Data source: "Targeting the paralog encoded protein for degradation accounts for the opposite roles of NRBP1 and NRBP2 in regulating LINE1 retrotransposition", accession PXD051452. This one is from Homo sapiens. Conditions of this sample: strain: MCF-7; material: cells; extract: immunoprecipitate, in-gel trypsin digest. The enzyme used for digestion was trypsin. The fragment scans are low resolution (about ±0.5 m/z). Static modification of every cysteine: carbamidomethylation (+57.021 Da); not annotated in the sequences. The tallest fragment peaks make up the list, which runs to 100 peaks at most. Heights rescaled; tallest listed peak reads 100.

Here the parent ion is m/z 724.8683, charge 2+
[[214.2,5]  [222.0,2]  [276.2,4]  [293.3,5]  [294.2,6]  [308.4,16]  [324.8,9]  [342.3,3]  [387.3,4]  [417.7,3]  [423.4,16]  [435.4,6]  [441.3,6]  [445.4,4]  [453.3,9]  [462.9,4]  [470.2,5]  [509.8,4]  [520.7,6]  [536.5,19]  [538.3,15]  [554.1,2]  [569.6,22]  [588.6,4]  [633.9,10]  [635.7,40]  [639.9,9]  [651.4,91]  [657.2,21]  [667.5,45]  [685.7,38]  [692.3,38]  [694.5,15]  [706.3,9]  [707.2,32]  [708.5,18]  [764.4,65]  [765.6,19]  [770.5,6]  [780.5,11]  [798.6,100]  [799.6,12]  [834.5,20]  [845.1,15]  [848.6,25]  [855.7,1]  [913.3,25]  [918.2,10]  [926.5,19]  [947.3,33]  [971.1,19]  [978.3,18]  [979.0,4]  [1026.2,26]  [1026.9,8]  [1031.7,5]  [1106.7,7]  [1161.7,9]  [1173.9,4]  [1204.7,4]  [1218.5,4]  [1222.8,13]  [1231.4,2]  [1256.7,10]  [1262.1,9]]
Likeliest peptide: [+26.0157]-LSDETLIDIM[+15.9949]TR (0.85); something else (0.15)
Calculated monoisotopic mass: 1447.7228 Da
Precursor mass error: -0.6 ppm
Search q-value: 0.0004
Protein match: Hexokinase-1 (HK1, P19367)
Position in protein: 31-42
Taxon: Homo sapiens
Order taken from the database: L1-S2, E4-L6, T11-R12
Matched peaks: b7 798.6; y5 651.4; y6 764.4; b6-H2O 667.5; b6 685.7; b8 913.3; y4 536.5; y3 423.4; y10 1222.8; b7 13C 799.6; b7-H2O 780.5; b11-H2O 1256.7; b4-H2O 453.3; a7 770.5; y2 276.2; y10-H2O 1204.7; b3 342.3